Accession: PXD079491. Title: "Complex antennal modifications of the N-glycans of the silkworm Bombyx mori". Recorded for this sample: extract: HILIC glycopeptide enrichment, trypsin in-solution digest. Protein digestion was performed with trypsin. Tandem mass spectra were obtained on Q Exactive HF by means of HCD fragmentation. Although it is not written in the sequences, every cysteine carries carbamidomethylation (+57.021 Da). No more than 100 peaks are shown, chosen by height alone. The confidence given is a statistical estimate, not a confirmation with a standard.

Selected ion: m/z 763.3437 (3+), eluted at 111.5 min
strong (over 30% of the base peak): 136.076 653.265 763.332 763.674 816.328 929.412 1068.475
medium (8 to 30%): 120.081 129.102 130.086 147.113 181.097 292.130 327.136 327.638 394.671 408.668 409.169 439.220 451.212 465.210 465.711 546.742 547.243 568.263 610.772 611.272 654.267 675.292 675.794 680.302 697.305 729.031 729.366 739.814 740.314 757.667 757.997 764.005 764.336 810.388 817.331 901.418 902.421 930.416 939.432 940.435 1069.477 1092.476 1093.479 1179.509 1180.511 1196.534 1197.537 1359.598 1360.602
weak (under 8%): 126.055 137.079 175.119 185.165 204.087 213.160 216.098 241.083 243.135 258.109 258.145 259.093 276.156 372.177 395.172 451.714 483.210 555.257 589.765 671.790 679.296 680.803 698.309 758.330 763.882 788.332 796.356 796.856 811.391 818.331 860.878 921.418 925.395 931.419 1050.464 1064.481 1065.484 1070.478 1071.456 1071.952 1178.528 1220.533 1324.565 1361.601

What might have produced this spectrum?
HRDEDYIYQEELEEYEK
Estimated confidence: 99%

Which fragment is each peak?
147.113 is y1; 276.156 is y2; 439.220 is y3; 568.263 is y4; 697.305 is y5; 810.388 is y6; 939.432 is y7; 1068.475 is y8; 1196.534 is y9; 1359.598 is y10; 680.302 is y10++; 653.265 is b5; 327.136 is b5++; 816.328 is b6; 408.668 is b6++; 929.412 is b7; 465.210 is b7++; 1092.476 is b8; 546.742 is b8++; 1220.533 is b9; 610.772 is b9++; 675.292 is b10++; 739.814 is b11++; 796.356 is b12++; 860.878 is b13++; 925.395 is b14++; 1071.456 is b16++; 129.102 is y1-H2O; 130.086 is y1-NH3; 258.145 is y2-H2O; 679.296 is y5-H2O; 921.418 is y7-H2O; 1050.464 is y8-H2O; 1178.528 is y9-H2O; 1179.509 is y9-NH3; 589.765 is y9-H2O++; 671.790 is y10-NH3++; 788.332 is a6; 901.418 is a7; 1064.481 is a8; 757.667 is parent-NH3+++; 241.083 is int EE-H2O; 243.135 is int EL; 258.109 is int QE; 259.093 is int EE; 292.130 is int YQ; 372.177 is int EEL; 136.076 is imm Y; 137.079 is imm Y iso1; 327.638 is b5++ iso1; 409.169 is b6++ iso1; 465.711 is b7++ iso1; 547.243 is b8++ iso1; 611.272 is b9++ iso1; 654.267 is b5 iso1; 675.794 is b10++ iso1; 680.803 is y10++ iso1; 698.309 is y5 iso1; 740.314 is b11++ iso1; 757.997 is parent-NH3+++ iso1; 758.330 is parent-NH3+++ iso2; 796.856 is b12++ iso1; 811.391 is y6 iso1; 817.331 is b6 iso1; 818.331 is b6 iso2; 902.421 is a7 iso1; 930.416 is b7 iso1; 931.419 is b7 iso2; 940.435 is y7 iso1; 1065.484 is a8 iso1; 1069.477 is y8 iso1; 1070.478 is y8 iso2; 1071.952 is b16++ iso1; 1093.479 is b8 iso1; 1180.511 is y9-NH3 iso1; 1197.537 is y9 iso1; 1360.602 is y10 iso1; 1361.601 is y10 iso2